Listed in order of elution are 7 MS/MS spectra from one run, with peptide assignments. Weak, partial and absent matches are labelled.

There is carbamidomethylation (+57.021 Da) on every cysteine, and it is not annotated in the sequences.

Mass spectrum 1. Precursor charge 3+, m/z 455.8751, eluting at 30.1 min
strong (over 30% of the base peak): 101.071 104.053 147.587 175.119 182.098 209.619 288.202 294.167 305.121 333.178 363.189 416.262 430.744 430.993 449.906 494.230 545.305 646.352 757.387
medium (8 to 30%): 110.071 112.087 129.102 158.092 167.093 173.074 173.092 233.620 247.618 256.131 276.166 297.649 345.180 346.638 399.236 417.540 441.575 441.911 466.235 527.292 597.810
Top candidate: RHS[+79.9663]MQTEQIR (0.99)
Mods: phosphorylation on S3 | Formula: C51H89N20O20PS | Bonds covered: 6 of 9 | Organism: Homo sapiens | Precursor neutral mass: 1364.603 Da
Fragment ions: 175.119 -> y1, 288.202 -> y2, 416.262 -> y3, 545.305 -> y4, 646.352 -> y5, 294.167 -> b2, 147.587 -> b2^2, 158.092 -> y1-17, 399.236 -> y3-17, 527.292 -> y4-18, 757.387 -> y6-17, 363.189 -> b3-98, 182.098 -> b3-98^2, 494.230 -> b4-98, 247.618 -> b4-98^2, 101.071 -> immonium Q, 104.053 -> immonium M, 110.071 -> immonium H, 112.087 -> immonium R-17

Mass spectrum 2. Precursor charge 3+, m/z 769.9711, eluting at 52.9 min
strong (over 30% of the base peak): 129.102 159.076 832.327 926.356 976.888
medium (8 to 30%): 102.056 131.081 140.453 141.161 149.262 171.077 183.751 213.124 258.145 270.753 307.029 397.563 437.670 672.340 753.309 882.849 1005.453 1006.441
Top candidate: TGVTSTS[+79.9663]DSEEEGDDQEGEKK (0.45); else TGVTSTSDS[+79.9663]EEEGDDQEGEKK (0.35); else TGVTST[+79.9663]SDSEEEGDDQEGEKK (0.05)
Organism: Homo sapiens | Precursor neutral mass: 2306.891 Da
Fragment ions for the leading candidate: 1005.453 -> y9, 159.076 -> b2, 258.145 -> b3, 129.102 -> y1-18, 832.327 -> y15-98^2, 882.849 -> y16-98^2, 926.356 -> y17-98^2, 976.888 -> y18-98^2, 131.081 -> a2, 102.056 -> immonium E

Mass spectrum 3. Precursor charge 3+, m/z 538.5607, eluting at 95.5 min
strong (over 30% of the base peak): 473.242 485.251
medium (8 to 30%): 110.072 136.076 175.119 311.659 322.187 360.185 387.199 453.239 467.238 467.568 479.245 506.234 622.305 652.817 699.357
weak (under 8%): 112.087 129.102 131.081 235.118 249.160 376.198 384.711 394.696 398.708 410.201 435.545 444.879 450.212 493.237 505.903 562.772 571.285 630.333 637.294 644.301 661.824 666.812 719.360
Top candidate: IYRS[+79.9663]QS[+79.9663]PHYFR (0.90); else IY[+79.9663]RSQS[+79.9663]PHYFR (0.05)
Mods: phosphorylation on S4 and phosphorylation on S6 | Formula: C67H98N20O23P2 | Bonds covered: 5 of 10 | Organism: Homo sapiens | Precursor neutral mass: 1612.660 Da
Fragment ions for the leading candidate: 175.119 -> y1, 322.187 -> y2, 485.251 -> y3, 622.305 -> y4, 311.659 -> y4^2, 719.360 -> y5, 360.185 -> y5^2, 467.238 -> y3-18, 394.696 -> y6-98^2, 630.333 -> b5-98, 249.160 -> a2, 505.903 -> prec-98^3, 110.072 -> immonium H, 112.087 -> immonium R-17, 136.076 -> immonium Y, 506.234 -> prec-98^3+i

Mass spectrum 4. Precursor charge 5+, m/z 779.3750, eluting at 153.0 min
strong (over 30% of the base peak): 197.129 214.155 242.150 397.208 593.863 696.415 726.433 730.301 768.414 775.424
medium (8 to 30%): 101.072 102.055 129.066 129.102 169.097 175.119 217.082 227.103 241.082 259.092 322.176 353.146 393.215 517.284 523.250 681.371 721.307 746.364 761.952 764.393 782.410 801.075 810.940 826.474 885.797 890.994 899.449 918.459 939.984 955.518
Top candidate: QLPALDGSLM[+15.9949]GPES[+79.9663]PPAQEEEAPVS[+79.9663]PHKKPAPQKR (0.80); else QLPALDGS[+79.9663]LM[+15.9949]GPESPPAQEEEAPVS[+79.9663]PHKKPAPQKR (0.10)
Organism: Homo sapiens | Precursor neutral mass: 3891.839 Da
Fragment ions for the leading candidate: 175.119 -> y1, 696.415 -> y6, 593.863 -> y10^2, 775.424 -> y13^2, 517.284 -> y13^3, 810.940 -> y14^2, 939.984 -> y16^2, 801.075 -> y21^3, 242.150 -> b2, 782.410 -> b8, 726.433 -> y13-98^2, 761.952 -> y14-98^2, 826.474 -> y15-98^2, 890.994 -> y16-98^2, 955.518 -> y17-98^2, 322.176 -> b3-17, 393.215 -> b4-17, 764.393 -> b8-18, 101.072 -> a1, 214.155 -> a2, 169.097 -> int PA, 197.129 -> int PV, 227.103 -> int PE, 241.082 -> int EE-18, 259.092 -> int EE, 397.208 -> int PALD, 523.250 -> int PPAQE, 102.055 -> immonium E

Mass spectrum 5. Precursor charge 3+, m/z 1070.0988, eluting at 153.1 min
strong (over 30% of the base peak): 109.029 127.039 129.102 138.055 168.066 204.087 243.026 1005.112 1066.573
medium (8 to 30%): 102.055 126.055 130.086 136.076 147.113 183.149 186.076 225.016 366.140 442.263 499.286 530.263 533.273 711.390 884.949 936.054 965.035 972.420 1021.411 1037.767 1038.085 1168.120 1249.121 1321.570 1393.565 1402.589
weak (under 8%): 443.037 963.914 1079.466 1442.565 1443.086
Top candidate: KVVDYS[+79.9663]QFQESDDADEDYGRDS[+79.9663]GPPTK (0.15); else KVVDYSQFQES[+79.9663]DDADEDYGRDS[+79.9663]GPPTK (0.10); else KVVDY[+79.9663]SQFQESDDADEDYGRDS[+79.9663]GPPTK (0.10)
Precursor neutral mass: 3207.275 Da
Fragment ions for the leading candidate: 147.113 -> y1, 499.286 -> y5, 442.263 -> b4, 129.102 -> y1-18, 130.086 -> y1-17, 530.263 -> y10-98^2, 102.055 -> immonium E, 136.076 -> immonium Y

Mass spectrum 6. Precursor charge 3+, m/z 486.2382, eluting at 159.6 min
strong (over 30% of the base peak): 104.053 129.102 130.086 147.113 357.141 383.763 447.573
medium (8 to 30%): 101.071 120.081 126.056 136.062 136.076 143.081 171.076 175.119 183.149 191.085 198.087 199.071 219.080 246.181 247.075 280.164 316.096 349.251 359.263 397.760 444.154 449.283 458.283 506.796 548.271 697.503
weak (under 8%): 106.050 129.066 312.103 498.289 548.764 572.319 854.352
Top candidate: QSMDMS[+79.9663]PIKIVK (0.99)
Mods: phosphorylation on S6 | Formula: C59H106N15O21PS2 | Bonds covered: 4 of 11 | Organism: Homo sapiens | Precursor neutral mass: 1455.693 Da
Fragment ions: 147.113 -> y1, 246.181 -> y2, 359.263 -> y3, 697.503 -> y6, 349.251 -> y6^2, 129.102 -> y1-18, 130.086 -> y1-17, 383.763 -> y7-98^2, 449.283 -> y8-98^2, 506.796 -> y9-98^2, 572.319 -> y10-98^2, 198.087 -> b2-18, 199.071 -> b2-17, 444.154 -> b4-18, 101.071 -> a1, 191.085 -> int SM-28, 219.080 -> int SM, 247.075 -> int MD, 104.053 -> immonium M

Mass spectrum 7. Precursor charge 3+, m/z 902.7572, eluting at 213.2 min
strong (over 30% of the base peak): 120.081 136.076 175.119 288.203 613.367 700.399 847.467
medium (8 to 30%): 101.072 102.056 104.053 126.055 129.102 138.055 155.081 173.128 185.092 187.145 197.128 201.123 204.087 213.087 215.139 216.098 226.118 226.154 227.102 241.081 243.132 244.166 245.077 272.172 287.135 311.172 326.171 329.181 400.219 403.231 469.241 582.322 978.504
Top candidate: ITNAFSIIETENS[+79.9663]NNMFSPLDLR (0.50); else ITNAFS[+79.9663]IIETENSNNMFSPLDLR (0.30); else ITNAFSIIET[+79.9663]ENSNNMFSPLDLR (0.10)
Organism: Homo sapiens | Precursor neutral mass: 2705.250 Da
Fragment ions for the leading candidate: 175.119 -> y1, 288.203 -> y2, 403.231 -> y3, 613.367 -> y5, 700.399 -> y6, 847.467 -> y7, 978.504 -> y8, 215.139 -> b2, 329.181 -> b3, 400.219 -> b4, 197.128 -> b2-18, 311.172 -> b3-18, 187.145 -> a2, 173.128 -> int SI-28, 185.092 -> int SP, 201.123 -> int SI, 216.098 -> int TN, 243.132 -> int IE, 287.135 -> int TNA, 326.171 -> int PLD, 102.056 -> immonium E, 104.053 -> immonium M, 120.081 -> immonium F

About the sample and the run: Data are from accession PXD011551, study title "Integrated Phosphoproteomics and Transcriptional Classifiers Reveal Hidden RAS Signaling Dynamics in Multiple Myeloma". The sample under study is from Homo sapiens. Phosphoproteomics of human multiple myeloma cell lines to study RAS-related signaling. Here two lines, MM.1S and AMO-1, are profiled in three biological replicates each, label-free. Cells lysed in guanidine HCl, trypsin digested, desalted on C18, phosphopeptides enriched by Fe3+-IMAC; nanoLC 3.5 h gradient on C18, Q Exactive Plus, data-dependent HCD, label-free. Conditions of this sample: health: multiple myeloma; strain: AMO-1; extract: phosphopeptide enrichment (Fe3+-IMAC). Digestion protease: trypsin. Acquisition details: instrument Q Exactive Plus, fragmentation HCD.